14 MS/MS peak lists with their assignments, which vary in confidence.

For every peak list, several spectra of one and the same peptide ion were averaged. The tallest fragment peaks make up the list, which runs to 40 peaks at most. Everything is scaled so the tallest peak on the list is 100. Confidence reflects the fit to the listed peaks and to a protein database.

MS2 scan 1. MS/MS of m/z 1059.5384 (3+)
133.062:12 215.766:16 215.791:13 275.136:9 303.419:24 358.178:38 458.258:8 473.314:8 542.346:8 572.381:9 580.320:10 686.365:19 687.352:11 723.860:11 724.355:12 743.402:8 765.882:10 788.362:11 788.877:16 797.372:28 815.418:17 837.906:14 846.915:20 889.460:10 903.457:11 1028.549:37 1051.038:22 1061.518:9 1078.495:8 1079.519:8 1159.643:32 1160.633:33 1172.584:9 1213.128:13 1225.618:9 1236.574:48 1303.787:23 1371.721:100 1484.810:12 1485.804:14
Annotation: y4+ (473.31); y5+ +V (572.38); y10+ (1159.64); y10++ (580.32); y12+ +PD (1371.72); y12++ (686.37); y13+ +L (1484.81); b9+ (1078.50); b11+ +SA (1236.57); b13++ +PL (723.86); b14++ +M[Oxidation] (797.37); b15++ +V (846.92); b16++ +L (903.46); b11-CH4SO+ (1172.58); b15-H2O++ (837.91); internal-PLM[Oxidation] (358.18); b13++ isotope (724.36); y10+ isotope (1160.63); y13+ isotope (1485.80)
Interpretation: PAREFTM[Oxidation]TQSAPLM[Oxidation]VLPDPDEFVVVQVK
Match probability: 0.90
PTMs: oxidation on M7 and oxidation on M14 | Elemental formula: C142H226N34O44S2 | Matched intensity: 60% | Cleavages seen: 9 of 27

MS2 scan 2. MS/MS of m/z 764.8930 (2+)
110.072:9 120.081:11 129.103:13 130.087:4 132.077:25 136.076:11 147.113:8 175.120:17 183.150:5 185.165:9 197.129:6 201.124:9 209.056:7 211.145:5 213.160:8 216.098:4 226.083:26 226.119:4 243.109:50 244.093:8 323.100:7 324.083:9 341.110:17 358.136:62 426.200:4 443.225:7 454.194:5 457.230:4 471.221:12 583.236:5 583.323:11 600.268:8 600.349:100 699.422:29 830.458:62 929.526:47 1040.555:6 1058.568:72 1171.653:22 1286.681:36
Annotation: y1+ +R (175.12); y6+ (600.35); y7+ +V (699.42); y8+ +M (830.46); y9+ +V (929.53); y10+ +E (1058.57); y11+ +I (1171.65); y12+ +D (1286.68); b2+ +NQ (243.11); b3+ +D (358.14); b4+ +I (471.22); b5+ +E (600.27); y6-NH3+ (583.32); y10-H2O+ (1040.56); b2-NH3+ (226.08); b3-NH3+ (341.11); b4-NH3+ (454.19); b5-NH3+ (583.24); a4+ (443.23); internal-VP (197.13); internal-GGT (216.10); internal-QD (244.09); internal-DIEV (457.23)
Interpretation: NQDIEVMVPGGTLR
Match probability: 0.99
PTMs: none | Elemental formula: C64H109N19O22S | Matched intensity: 81% | Cleavages seen: 8 of 13

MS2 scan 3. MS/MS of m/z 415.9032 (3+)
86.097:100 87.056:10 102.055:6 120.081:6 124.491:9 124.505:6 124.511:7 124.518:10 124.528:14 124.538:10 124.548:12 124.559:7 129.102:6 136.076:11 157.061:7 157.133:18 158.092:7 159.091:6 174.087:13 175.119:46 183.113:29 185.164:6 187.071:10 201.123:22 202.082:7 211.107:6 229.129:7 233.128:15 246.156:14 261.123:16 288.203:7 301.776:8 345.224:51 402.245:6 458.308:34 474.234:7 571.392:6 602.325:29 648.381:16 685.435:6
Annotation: y1+ +R (175.12); y2+ +A (246.16); y3+ +V (345.22); y4+ +L (458.31); y5+ +I (571.39); y6+ +N (685.44); b2+ +NS (202.08); y1-NH3+ (158.09); y2-NH3+ (229.13); a1+ (87.06); a2+ (174.09); internal-PY-CO (233.13); internal-PY (261.12); internal-PYVN (474.23); L/I immonium (86.10); Y immonium (136.08)
Interpretation: NSPYVNILVAR
Match probability: 0.99
PTMs: none | Elemental formula: C56H92N16O16 | Matched intensity: 57% | Cleavages seen: 7 of 10

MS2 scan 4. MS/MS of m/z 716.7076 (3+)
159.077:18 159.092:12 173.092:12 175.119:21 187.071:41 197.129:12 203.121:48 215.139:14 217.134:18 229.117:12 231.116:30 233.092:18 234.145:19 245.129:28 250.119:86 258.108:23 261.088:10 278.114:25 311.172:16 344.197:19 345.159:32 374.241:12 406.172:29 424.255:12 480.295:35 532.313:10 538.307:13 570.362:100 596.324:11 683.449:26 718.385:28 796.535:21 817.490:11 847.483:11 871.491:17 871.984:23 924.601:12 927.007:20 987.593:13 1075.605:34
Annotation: y2+ +SK (234.15); y5+ +NAL (532.31); y8+ +SVV (817.49); y10+ +GI (987.59); y18++ (871.49); y19-NH3++ (927.01); b2-H2O+ (261.09); y18++ isotope (871.98)
Interpretation: N[Deamidated]YQFSGGLHGVGISVVNALSK
Match probability: 0.85
Alternatives: none of these (prob. 0.15)
PTMs: deamidation on N1 | Elemental formula: C96H150N26O30 | Matched intensity: 13% | Cleavages seen: 5 of 20

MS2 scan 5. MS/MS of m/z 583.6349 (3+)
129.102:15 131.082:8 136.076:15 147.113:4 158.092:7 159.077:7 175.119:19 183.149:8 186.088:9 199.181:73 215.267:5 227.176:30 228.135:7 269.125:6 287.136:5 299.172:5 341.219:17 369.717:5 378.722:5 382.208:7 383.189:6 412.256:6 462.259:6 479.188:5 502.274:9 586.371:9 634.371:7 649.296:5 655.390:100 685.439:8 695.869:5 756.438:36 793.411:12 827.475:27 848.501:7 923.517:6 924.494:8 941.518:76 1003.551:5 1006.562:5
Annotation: y1+ +R (175.12); y5+ (634.37); y11++ (695.87); y1-NH3+ (158.09); Y immonium (136.08)
Interpretation: MNLHEYQAKQLFAR
Match probability: 0.60
Alternatives: none of these (prob. 0.40)

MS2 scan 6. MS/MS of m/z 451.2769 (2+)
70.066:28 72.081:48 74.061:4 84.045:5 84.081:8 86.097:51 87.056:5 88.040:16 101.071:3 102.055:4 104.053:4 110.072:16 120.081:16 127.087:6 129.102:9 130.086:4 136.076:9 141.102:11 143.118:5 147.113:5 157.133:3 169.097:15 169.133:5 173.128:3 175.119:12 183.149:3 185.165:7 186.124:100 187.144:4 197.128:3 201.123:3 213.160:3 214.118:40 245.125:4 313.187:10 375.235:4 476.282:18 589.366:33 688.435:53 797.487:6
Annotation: y1+ +R (175.12); y3+ +LS (375.24); y4+ +T (476.28); y5+ +L (589.37); y6+ +V (688.44); b2+ +NV (214.12); b3+ +V (313.19); y2-NH3+ (245.13); a1+ (87.06); a2+ (186.12); internal-LS-CO (173.13); internal-VL-CO (185.17); internal-LS (201.12); internal-VL (213.16); V immonium (72.08); T immonium (74.06); L/I immonium (86.10)
Interpretation: NVVLTLSR
Match probability: 0.99
PTMs: none | Elemental formula: C39H72N12O12 | Matched intensity: 68% | Cleavages seen: 5 of 7

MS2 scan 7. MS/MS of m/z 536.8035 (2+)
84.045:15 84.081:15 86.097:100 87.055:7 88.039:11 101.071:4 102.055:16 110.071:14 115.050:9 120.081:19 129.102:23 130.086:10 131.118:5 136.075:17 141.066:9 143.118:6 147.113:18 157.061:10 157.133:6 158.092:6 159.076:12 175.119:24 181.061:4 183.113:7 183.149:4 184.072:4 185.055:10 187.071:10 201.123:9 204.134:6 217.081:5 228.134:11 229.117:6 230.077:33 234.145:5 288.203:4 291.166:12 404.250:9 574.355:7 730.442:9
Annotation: y1+ +K (147.11); y2+ +S (234.15); y3+ +G (291.17); y4+ +I (404.25); y6+ +AV (574.36); y8+ +GV (730.44); b2+ +NN[Deamidated] (230.08); y1-H2O+ (129.10); y1-NH3+ (130.09); a1+ (87.06); internal-N[Deamidated]L-CO (201.12); internal-GVA (228.13); internal-N[Deamidated]L (229.12); K-NH3 immonium (84.08); L/I immonium (86.10)
Interpretation: NN[Deamidated]LGVAVIGSK
Match probability: 0.60
Alternatives: N[Deamidated]NLGVAVIGSK (prob. 0.40)
Positional isomers that this scan does not fully resolve.

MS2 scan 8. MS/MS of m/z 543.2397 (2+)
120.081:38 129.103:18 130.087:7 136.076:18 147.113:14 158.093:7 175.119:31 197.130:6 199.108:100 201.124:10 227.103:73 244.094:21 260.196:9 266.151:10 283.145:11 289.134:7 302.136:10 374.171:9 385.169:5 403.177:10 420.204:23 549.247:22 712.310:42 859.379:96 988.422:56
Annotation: y1+ +R (175.12); y3+ +NM (420.20); y4+ +E (549.25); y5+ +Y (712.31); y6+ +F (859.38); y7+ +E (988.42); b2+ +PE (227.10); b3+ +F (374.17); y1-NH3+ (158.09); y2-NH3+ (289.13); y3-NH3+ (403.18); a2+ (199.11); internal-EN (244.09); F immonium (120.08); Y immonium (136.08)
Interpretation: PEFYENMR
Match probability: 0.99
PTMs: none | Elemental formula: C48H68N12O15S | Matched intensity: 85% | Cleavages seen: 6 of 7

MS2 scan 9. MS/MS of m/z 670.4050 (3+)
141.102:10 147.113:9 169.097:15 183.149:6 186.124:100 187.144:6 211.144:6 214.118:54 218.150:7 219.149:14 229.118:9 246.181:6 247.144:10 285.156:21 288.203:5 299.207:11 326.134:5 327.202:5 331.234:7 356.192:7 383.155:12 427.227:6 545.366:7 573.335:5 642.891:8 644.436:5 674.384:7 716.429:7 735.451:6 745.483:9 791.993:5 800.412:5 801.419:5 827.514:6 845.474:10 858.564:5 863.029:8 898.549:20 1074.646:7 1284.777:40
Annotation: y1+ +K (147.11); y2+ +A (218.15); y3+ +L (331.23); y5+ +TI (545.37); y6+ +V (644.44); y7+ +T (745.48); y8+ +L (858.56); y10+ +SE (1074.65); y12+ +PL (1284.78); y12++ (642.89); y14++ +GK (735.45); y15++ +L (791.99); y16++ +A (827.51); y17++ +A (863.03); y18++ +A (898.55); b2+ +NV (214.12); b3+ +A (285.16); b4+ +A (356.19); b5+ +A (427.23); b14-H2O++ (674.38); a2+ (186.12); internal-PL-CO (183.15); internal-PL (211.14); internal-LGK (299.21); internal-AAAL (327.20)
Interpretation: NVAAALGKPLSELTVTILAK
Match probability: 0.99
PTMs: none | Elemental formula: C91H161N23O27 | Matched intensity: 75% | Cleavages seen: 14 of 19

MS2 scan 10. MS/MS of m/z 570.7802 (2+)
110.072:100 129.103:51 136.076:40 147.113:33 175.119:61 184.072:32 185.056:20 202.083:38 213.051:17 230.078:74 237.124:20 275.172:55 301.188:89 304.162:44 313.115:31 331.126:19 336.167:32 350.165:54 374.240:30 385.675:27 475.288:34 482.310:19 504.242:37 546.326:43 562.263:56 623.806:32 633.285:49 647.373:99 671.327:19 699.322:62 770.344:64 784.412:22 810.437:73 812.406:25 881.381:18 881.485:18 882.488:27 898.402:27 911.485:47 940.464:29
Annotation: y1+ +K (147.11); y3+ +GA (275.17); y4+ +V (374.24); y5+ +T (475.29); y6+ +A (546.33); y7+ +T (647.37); y8+ +Y (810.44); y9+ +T (911.49); b2+ +ND (230.08); b3+ +T (331.13); y1-H2O+ (129.10); b2-NH3+ (213.05); b3-H2O+ (313.12); a2+ (202.08); precursor-NH3++ (562.26); Y immonium (136.08)
Interpretation: NDTYTATVGAK
Match probability: 0.99
PTMs: none | Elemental formula: C48H77N13O19 | Matched intensity: 44% | Cleavages seen: 8 of 10

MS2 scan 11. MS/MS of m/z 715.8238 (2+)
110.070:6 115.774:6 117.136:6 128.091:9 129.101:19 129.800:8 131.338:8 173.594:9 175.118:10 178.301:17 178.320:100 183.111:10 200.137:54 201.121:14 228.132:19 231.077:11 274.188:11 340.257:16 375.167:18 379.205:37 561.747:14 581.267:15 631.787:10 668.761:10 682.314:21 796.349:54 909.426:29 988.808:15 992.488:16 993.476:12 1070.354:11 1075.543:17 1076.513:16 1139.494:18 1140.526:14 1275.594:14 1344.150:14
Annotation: y1+ +R (175.12); y3+ +FG (379.21); y5+ +SD (581.27); y6+ +T (682.31); y7+ +N (796.35); y8+ +L (909.43); b2+ +NI (228.13); b3+ +M[Oxidation] (375.17); y10-CH4SO+ (1139.49); a2+ (200.14)
Interpretation: NIM[Oxidation]M[Oxidation]LNTSDFGR
Match probability: 0.99
PTMs: oxidation on M3 and oxidation on M4 | Elemental formula: C58H95N17O21S2 | Matched intensity: 40% | Cleavages seen: 8 of 11

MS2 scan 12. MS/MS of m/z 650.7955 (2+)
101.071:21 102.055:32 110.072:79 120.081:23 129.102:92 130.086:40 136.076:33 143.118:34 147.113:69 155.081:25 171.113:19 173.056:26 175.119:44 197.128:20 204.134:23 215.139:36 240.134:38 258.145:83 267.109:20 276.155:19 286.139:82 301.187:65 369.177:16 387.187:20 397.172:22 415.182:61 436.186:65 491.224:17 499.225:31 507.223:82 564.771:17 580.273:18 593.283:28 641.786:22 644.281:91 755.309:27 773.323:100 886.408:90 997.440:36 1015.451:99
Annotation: y1+ +K (147.11); y2+ +E (276.16); y3+ +C[Carbamidomethyl] (436.19); y4+ +A (507.22); y5+ +H (644.28); y6+ +E (773.32); y7+ +I (886.41); y8+ +E (1015.45); y9++ +I (564.77); y10++ +G (593.28); b2+ +N[Deamidated]G (173.06); b3+ +I (286.14); b4+ +E (415.18); y1-H2O+ (129.10); y1-NH3+ (130.09); y6-H2O+ (755.31); y8-H2O+ (997.44); y8-H2O++ (499.23); b4-H2O+ (397.17); a3+ (258.15); a4+ (387.19); precursor-H2O++ (641.79); internal-GI-CO (143.12); internal-GI (171.11); internal-EH (267.11); E immonium (102.06); H immonium (110.07)
Interpretation: N[Deamidated]GIEIEHAC[Carbamidomethyl]EK
Match probability: 0.99
PTMs: deamidation on N1 and carbamidomethylation on C9 | Elemental formula: C53H85N15O21S | Matched intensity: 78% | Cleavages seen: 10 of 10

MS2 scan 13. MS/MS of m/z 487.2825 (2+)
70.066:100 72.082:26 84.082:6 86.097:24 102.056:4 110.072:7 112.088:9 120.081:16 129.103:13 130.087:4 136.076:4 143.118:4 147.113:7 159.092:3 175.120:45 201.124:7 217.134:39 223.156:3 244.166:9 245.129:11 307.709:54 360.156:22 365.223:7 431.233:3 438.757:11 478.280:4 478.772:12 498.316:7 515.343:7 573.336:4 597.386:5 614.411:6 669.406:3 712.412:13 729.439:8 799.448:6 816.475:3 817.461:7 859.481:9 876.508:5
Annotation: y1+ +R (175.12); y4+ +ALR (515.34); y5+ +V (614.41); y5++ (307.71); y6+ +D (729.44); y6++ (365.22); y7+ +F (876.51); y7++ (438.76); b2+ +PF (245.13); b3+ +D (360.16); b7+ (799.45); y4-NH3+ (498.32); y5-NH3+ (597.39); y6-NH3+ (712.41); y7-NH3+ (859.48); a2+ (217.13); precursor-H2O++ (478.28); precursor-NH3++ (478.77); P immonium (70.07); V immonium (72.08); L/I immonium (86.10); R-NH3 immonium (112.09); F immonium (120.08)
Interpretation: PFDVALRR
Match probability: 0.99
PTMs: none | Elemental formula: C44H72N14O11 | Matched intensity: 83% | Cleavages seen: 5 of 7

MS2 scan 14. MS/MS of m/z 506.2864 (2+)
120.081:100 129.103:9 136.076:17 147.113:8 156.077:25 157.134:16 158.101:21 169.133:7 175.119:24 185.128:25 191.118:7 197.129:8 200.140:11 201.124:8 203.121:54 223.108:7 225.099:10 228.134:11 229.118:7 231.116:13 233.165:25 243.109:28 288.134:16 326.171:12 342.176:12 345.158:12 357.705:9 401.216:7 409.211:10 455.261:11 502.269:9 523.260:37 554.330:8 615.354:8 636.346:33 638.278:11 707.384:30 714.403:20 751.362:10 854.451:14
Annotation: y1+ +H (156.08); y2+ +S (243.11); y3+ +V (342.18); y4+ +I (455.26); y4++ (228.13); y5+ +V (554.33); b2+ +MV (231.12); b3+ +N (345.16); y2-H2O+ (225.10); a2+ (203.12)
Interpretation: MVNLVIVSH
Match probability: 0.99
PTMs: none | Elemental formula: C45H78N12O12S | Matched intensity: 26% | Cleavages seen: 7 of 8

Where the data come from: The sample originates from Escherichia coli. MS/MS fragmentation: HCD.